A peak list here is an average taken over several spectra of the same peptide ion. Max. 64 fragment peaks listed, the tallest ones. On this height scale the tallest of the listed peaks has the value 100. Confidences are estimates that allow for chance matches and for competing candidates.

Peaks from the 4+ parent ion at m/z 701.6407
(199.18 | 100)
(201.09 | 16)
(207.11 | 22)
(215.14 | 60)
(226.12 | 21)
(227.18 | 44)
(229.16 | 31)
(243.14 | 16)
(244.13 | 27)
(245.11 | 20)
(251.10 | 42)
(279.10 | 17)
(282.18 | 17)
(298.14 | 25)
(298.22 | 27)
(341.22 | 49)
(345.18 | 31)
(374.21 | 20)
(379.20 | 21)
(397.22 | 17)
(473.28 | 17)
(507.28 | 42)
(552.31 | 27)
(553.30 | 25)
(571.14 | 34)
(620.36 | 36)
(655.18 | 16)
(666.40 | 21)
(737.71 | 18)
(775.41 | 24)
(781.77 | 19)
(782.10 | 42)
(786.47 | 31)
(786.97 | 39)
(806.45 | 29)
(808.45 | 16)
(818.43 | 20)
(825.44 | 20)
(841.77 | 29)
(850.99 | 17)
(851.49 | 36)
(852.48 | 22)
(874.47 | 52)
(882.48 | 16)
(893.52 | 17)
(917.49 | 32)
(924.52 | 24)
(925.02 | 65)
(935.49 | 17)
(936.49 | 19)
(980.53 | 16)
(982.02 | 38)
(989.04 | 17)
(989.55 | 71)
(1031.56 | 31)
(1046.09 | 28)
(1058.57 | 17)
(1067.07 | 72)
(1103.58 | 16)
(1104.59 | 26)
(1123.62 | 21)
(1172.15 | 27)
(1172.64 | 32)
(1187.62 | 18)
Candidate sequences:
1. LIAYPIAVEALSLIYNKDLLPNPPK and a potassium ion in place of a proton (+37.956 Da), position not fixed by the fragments	high, 90%
Protein match: Maltose/maltodextrin-binding periplasmic protein (malE, P0AEX9); Species: Escherichia coli
Peak labels:
(199.18 | 100) (a2)
(201.09 | 16) (?)
(207.11 | 22) (?)
(215.14 | 60) (?)
(226.12 | 21) (?)
(227.18 | 44) (b2)
(229.16 | 31) (?)
(243.14 | 16) (?)
(244.13 | 27) (?)
(245.11 | 20) (?)
(251.10 | 42) (?)
(279.10 | 17) (?)
(282.18 | 17) (int. PIA)
(298.14 | 25) (?)
(298.22 | 27) (b3)
(341.22 | 49) (y3)
(345.18 | 31) (?)
(374.21 | 20) (int. YPI)
(379.20 | 21) (?)
(397.22 | 17) (?)
(473.28 | 17) (?)
(507.28 | 42) (?)
(552.31 | 27) (y5)
(553.30 | 25) (?)
(571.14 | 34) (?)
(620.36 | 36) (?)
(655.18 | 16) (?)
(666.40 | 21) (?)
(737.71 | 18) (?)
(775.41 | 24) (?)
(781.77 | 19) (y21^3)
(782.10 | 42) (y21^3 isotope)
(786.47 | 31) (?)
(786.97 | 39) (?)
(806.45 | 29) (y14^2)
(808.45 | 16) (?)
(818.43 | 20) (?)
(825.44 | 20) (?)
(841.77 | 29) (?)
(850.99 | 17) (?)
(851.49 | 36) (?)
(852.48 | 22) (?)
(874.47 | 52) (?)
(882.48 | 16) (?)
(893.52 | 17) (y8)
(917.49 | 32) (?)
(924.52 | 24) (?)
(925.02 | 65) (?)
(935.49 | 17) (?)
(936.49 | 19) (?)
(980.53 | 16) (?)
(982.02 | 38) (y17^2)
(989.04 | 17) (?)
(989.55 | 71) (?)
(1031.56 | 31) (y18^2)
(1046.09 | 28) (?)
(1058.57 | 17) (y19-17^2)
(1067.07 | 72) (y19^2)
(1103.58 | 16) (?)
(1104.59 | 26) (?)
(1123.62 | 21) (y20^2)
(1172.15 | 27) (y21^2)
(1172.64 | 32) (y21^2 isotope)
(1187.62 | 18) (?)

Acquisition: The specimen is from Escherichia coli. The data were collected using HCD fragmentation.